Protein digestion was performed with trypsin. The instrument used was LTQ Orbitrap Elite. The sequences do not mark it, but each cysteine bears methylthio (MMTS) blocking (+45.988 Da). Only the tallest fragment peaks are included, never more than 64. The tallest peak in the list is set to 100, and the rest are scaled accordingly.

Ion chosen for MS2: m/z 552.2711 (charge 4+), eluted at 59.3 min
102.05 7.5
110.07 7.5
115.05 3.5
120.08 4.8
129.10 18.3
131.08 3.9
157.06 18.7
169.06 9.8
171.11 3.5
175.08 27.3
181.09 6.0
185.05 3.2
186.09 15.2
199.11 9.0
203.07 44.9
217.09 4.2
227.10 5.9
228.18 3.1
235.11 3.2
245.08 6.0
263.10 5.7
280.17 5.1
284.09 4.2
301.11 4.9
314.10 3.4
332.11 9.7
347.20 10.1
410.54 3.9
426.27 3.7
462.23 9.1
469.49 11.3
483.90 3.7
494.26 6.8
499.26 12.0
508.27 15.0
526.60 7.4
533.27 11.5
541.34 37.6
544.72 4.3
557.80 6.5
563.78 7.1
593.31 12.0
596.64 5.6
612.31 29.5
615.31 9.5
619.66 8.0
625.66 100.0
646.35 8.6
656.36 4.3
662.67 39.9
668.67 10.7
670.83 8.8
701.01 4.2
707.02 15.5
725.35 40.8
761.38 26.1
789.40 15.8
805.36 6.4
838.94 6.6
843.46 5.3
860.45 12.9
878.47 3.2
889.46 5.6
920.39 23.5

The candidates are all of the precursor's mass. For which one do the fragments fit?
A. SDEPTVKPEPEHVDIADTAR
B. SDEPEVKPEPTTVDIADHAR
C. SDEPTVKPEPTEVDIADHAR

Answer: A

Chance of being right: 99%
Explained peaks: 347.20 is y3, 462.23 is y4, 533.27 is y5, 646.35 is y6, 761.38 is y7, 860.45 is y8, 499.26 is y9²⁺, 563.78 is y10²⁺, 612.31 is y11²⁺, 725.35 is y13²⁺, 483.90 is y13³⁺, 789.40 is y14²⁺, 526.60 is y14³⁺, 838.94 is y15²⁺, 889.46 is y16²⁺, 593.31 is y16³⁺, 625.66 is y17³⁺, 668.67 is y18³⁺, 707.02 is y19³⁺, 203.07 is b2, 332.11 is b3, 185.05 is b2-H2O, 314.10 is b3-H2O, 227.10 is EP internal, 245.08 is DE internal, 426.27 is PTVK internal, 102.05 is immonium E, 110.07 is immonium H